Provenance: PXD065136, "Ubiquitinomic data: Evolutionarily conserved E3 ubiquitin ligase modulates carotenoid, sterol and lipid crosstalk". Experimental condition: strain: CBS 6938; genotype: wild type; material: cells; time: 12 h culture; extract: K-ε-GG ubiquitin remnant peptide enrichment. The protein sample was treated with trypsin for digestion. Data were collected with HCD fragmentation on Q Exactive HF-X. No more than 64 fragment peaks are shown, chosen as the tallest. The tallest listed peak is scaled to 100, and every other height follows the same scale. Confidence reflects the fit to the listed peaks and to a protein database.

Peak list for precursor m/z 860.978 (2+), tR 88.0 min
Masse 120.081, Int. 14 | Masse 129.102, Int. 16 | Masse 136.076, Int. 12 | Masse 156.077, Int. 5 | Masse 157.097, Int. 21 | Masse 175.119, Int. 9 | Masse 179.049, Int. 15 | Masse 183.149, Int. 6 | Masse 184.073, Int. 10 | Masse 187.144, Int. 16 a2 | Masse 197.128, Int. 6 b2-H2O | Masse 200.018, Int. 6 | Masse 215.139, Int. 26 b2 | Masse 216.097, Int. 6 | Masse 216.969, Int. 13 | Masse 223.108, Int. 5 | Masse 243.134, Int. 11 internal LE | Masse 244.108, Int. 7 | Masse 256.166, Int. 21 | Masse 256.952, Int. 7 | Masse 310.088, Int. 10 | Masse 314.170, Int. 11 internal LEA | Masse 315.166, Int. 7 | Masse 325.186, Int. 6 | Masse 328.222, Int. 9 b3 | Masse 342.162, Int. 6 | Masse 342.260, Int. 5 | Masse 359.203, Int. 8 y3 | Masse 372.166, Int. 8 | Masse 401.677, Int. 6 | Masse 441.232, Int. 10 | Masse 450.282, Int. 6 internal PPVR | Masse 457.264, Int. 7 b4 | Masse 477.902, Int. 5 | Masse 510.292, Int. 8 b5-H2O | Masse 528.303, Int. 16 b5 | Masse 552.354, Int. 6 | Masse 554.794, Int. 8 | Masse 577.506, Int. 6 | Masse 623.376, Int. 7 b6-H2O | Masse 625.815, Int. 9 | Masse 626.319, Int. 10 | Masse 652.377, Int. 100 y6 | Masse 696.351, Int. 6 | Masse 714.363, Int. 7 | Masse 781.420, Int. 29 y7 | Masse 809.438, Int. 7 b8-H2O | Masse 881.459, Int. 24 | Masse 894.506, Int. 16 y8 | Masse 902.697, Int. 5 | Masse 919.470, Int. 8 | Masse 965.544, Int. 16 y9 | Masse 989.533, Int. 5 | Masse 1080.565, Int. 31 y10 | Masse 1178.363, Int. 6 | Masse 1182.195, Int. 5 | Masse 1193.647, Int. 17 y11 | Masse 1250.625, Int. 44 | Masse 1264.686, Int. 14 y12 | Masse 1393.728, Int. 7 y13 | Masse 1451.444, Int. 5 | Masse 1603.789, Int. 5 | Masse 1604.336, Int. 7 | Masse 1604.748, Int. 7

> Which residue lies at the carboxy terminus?
S = serine.

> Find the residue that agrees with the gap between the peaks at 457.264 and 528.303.
That is a gap of 71.039, so it matches alanine (A) (residue mass 71.037).

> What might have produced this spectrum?
TLLEAIDAIEPPVRPS - confident

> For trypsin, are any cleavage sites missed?
No.